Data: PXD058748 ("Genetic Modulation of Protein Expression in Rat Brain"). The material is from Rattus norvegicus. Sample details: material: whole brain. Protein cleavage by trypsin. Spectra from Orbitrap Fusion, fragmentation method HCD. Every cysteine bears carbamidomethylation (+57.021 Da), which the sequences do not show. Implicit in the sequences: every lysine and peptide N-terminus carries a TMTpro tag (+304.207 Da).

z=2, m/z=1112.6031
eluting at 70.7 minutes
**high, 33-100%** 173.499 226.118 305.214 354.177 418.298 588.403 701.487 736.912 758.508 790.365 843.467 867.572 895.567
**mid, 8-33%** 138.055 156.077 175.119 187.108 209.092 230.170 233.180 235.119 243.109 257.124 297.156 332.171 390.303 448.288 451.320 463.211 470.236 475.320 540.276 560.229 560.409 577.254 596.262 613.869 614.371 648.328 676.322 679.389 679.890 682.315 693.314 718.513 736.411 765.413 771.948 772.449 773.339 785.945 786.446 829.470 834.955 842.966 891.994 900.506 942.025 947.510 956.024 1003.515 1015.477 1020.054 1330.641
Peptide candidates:
1. IGLLGHPPHMNVNPQQPA (high)
Mods: only the fixed ones
Monoisotopic mass: 2223.1907 Da
Error: +0.4 ppm
Share of listed intensity explained: 48%
Protein match: Inositol 1,4,5-trisphosphate-gated calcium channel ITPR1 (Itpr1, P29994)
Residues: 2733-2750
Protein's organism: Rattus norvegicus
Precursor neutral mass: 2223.192 Da
Stretches of unproven order: P7-H9, P14-Q16, P17-A18
Assigned peaks:
m/z 187.108: y2+
m/z 297.156: y3-H2O+
m/z 305.214: tag ion
m/z 332.171: int(HPP)
m/z 354.177: int(PQQ)
m/z 390.303: a1+
m/z 418.298: b1+
m/z 463.211: int(PPHM)
m/z 475.320: b2+
m/z 540.276: y5+
m/z 560.409: a3+
m/z 577.254: int(PPHMN)
m/z 588.403: b3+
m/z 613.869: b9++
m/z 676.322: int(PPHMNV)
m/z 679.389: b10++
m/z 679.890: b10++ isotope
m/z 693.314: int(PHMNVN)
m/z 701.487: b4+
m/z 736.411: b11++
m/z 758.508: b5+
m/z 785.945: b12++
m/z 786.446: b12++ isotope
m/z 842.966: b13++
m/z 867.572: a6+
m/z 895.567: b6+